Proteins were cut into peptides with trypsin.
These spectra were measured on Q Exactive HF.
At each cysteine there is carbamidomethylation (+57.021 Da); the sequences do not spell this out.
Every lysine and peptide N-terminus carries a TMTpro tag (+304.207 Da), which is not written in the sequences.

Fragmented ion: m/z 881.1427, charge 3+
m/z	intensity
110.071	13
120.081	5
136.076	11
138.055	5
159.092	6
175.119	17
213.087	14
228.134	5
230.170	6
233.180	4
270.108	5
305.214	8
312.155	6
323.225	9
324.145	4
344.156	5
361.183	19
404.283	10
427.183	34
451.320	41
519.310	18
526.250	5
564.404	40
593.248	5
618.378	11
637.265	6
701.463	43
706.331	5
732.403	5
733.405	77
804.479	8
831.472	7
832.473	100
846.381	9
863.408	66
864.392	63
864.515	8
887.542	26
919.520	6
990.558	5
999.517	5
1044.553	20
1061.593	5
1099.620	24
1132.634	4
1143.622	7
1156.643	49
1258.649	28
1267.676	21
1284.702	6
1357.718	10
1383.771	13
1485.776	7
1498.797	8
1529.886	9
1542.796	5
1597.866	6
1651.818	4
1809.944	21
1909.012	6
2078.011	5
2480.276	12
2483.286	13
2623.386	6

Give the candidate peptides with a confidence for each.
{"VDVDVPDVDVQGPDWHLK": 0.99}

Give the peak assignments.
110.071 [imm H], 159.092 [imm W], 213.087 [int PD], 228.134 [int VQ], 270.108 [int GPD], 305.214 [tag ion], 312.155 [int DVP], 324.145 [int WH], 404.283 [b1+], 427.183 [int DVPD], 451.320 [y1+], 519.310 [b2+], 526.250 [int PDVDV], 564.404 [y2+], 618.378 [b3+], 701.463 [y3+], 733.405 [b4+], 804.479 [a5+], 832.473 [b5+], 887.542 [y4+], 1044.553 [b7+], 1099.620 [y6+], 1143.622 [b8+], 1156.643 [y7+], 1258.649 [b9+], 1267.676 [y8-NH3+], 1284.702 [y8+], 1357.718 [b10+], 1383.771 [y9+], 1485.776 [b11+], 1498.797 [y10+], 1542.796 [b12+], 1597.866 [y11+], 1809.944 [y13+], 1909.012 [y14+], 2078.011 [b16+]

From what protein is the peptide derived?
AHNAK nucleoprotein (Ahnak, A0ABK0LFP9), residues 2439 to 2456.

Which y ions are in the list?
y1, y2, y3, y4, y6, y7, y8, y9, y10, y11, y13 and y14.